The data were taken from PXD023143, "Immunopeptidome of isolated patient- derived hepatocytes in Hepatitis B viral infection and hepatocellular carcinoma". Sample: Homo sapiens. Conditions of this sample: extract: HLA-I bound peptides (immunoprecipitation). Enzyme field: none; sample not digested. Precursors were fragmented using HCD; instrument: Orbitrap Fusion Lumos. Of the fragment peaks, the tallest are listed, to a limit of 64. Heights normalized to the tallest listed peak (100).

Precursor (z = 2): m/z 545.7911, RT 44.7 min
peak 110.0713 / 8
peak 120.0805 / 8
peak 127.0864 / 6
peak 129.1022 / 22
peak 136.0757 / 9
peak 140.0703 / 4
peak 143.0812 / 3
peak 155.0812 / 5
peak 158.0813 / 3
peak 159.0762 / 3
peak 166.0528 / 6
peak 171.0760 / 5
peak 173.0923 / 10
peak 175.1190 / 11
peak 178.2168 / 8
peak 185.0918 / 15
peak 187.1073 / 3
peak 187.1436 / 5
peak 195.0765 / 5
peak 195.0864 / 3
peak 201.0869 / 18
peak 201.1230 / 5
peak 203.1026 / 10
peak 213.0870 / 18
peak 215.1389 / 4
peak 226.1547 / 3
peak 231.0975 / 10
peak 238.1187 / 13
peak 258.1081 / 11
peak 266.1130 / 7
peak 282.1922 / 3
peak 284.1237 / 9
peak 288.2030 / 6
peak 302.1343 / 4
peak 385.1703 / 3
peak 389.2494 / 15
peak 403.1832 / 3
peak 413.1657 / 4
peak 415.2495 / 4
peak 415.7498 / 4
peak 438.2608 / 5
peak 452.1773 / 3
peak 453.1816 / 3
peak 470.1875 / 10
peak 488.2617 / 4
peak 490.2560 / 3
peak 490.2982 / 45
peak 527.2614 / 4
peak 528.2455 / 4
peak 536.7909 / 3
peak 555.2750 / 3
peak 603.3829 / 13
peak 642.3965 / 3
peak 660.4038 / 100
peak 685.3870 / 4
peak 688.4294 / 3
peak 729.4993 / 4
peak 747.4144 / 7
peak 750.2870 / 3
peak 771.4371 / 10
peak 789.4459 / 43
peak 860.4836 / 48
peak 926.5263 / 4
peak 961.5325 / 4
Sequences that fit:
1. ETAEGLTTIR	99%
Elemental formula: C45H79N13O18
Calculated mass: 1089.5666 Da
Precursor error: +1.0 ppm
Share of listed intensity explained: 66%
Precursor neutral mass: 1089.568 Da
Fragment annotation: 660.40 y(6), 860.48 y(8), 490.30 y(4), 789.45 y(7), 201.09 internal AE, 213.09 b(2)-H2O, 389.25 y(3), 603.38 y(5), 258.11 internal AEG, 175.12 y(1), 173.09 internal TA, 771.44 y(7)-H2O, 203.10 a(2), 231.10 b(2), 470.19 b(5)-H2O, 284.12 b(3)-H2O, 288.20 y(2), 155.08 internal TA-H2O, 187.14 internal LT-CO, 302.13 b(3), 413.17 b(4)-H2O, 215.14 internal LT, 961.53 y(9), 536.79 p-H2O++, 642.40 y(6)-H2O